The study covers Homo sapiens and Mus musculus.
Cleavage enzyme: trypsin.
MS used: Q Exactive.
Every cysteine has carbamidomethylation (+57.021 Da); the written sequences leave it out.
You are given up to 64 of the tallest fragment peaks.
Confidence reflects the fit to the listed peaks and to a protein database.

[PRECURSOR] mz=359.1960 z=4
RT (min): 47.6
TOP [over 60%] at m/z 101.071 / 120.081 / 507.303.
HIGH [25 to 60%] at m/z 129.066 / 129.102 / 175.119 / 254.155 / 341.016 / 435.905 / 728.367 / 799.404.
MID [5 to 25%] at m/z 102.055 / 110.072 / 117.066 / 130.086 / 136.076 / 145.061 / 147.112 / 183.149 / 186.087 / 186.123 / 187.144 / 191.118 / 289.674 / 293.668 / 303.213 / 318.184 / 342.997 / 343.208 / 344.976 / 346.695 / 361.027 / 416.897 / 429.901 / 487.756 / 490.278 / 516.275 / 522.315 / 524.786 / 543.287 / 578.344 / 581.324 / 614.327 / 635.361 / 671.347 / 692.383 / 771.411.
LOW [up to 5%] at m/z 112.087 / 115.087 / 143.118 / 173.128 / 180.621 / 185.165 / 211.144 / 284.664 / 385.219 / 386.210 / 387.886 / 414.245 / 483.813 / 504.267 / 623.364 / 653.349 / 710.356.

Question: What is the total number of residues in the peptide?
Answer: The peptide has 15 residues.

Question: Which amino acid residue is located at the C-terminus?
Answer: Arginine, written R.

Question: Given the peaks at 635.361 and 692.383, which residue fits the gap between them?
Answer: With a residue mass of 57.021, glycine (G) matches the gap of 57.022.

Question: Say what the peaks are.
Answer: 175.119 (y1), 303.213 (y2), 180.621 (y3^2), 507.303 (y4), 254.155 (y4^2), 578.344 (y5), 289.674 (y5^2), 635.361 (y6), 318.184 (y6^2), 692.383 (y7), 346.695 (y7^2), 524.786 (y10^2), 581.324 (y11^2), 387.886 (y11^3), 416.897 (y12^3), 653.349 (y13^2), 435.905 (y13^3), 129.066 (b2), 186.087 (b3), 671.347 (b7), 799.404 (b9), 343.208 (y3-NH3), 490.278 (y4-NH3), 516.275 (y10-NH3^2), 101.071 (a2), 771.411 (a9), 117.066 (int GS-CO), 145.061 (int GS), 186.123 (int GK), 414.245 (int GSIR), 102.055 (immonium E), 112.087 (immonium R-NH3), 120.081 (immonium F)

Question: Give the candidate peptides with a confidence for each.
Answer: GAGSIREAGGAFGKR
Assignment confidence: 0.99

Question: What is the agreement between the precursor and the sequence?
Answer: m/z (calc) = 359.1957; error = +1.0 ppm.